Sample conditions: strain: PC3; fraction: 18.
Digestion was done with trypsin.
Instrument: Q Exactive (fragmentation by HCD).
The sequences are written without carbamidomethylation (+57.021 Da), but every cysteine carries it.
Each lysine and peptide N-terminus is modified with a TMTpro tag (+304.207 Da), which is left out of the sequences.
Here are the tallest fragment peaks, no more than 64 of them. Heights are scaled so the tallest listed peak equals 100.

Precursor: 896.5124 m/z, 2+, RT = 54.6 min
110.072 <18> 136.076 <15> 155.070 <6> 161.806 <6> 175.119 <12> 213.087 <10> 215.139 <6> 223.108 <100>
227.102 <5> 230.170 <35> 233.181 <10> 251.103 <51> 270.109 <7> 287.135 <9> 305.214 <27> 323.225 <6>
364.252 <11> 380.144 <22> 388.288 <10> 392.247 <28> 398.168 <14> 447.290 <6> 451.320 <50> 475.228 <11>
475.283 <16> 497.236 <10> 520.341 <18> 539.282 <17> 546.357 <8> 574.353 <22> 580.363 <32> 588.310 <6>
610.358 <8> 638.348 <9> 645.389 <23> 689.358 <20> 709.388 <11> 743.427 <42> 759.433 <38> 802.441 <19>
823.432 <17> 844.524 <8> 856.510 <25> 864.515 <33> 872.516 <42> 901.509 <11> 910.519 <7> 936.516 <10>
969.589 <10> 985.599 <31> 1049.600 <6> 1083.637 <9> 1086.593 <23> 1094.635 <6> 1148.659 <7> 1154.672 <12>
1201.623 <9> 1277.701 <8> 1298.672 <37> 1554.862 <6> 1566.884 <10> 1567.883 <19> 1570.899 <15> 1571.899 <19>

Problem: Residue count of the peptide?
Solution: It has 10 residues.

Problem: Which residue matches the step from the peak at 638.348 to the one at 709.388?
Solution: A residue mass of 71.037, that of alanine (A), matches the observed gap of 71.040.

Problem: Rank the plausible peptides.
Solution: SM[+15.9949]VANLLYEK (confidence 99%)

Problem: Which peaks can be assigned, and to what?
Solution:
y1: 451.320
y2: 580.363
y3: 743.427
y4: 856.510
y5: 969.589
y6: 1083.637
y7: 1154.672
b1: 392.247
b2: 539.282
b3: 638.348
b4: 709.388
b5: 823.432
b6: 936.516
b7: 1049.600
b2-64: 475.283
b3-64: 574.353
b4-64: 645.389
b5-64: 759.433
b6-64: 872.516
b7-64: 985.599
b8-64: 1148.659
b9-64: 1277.701
a1: 364.252
a3: 610.358
parent-64^2: 864.515
immonium Y: 136.076
tag ion: 305.214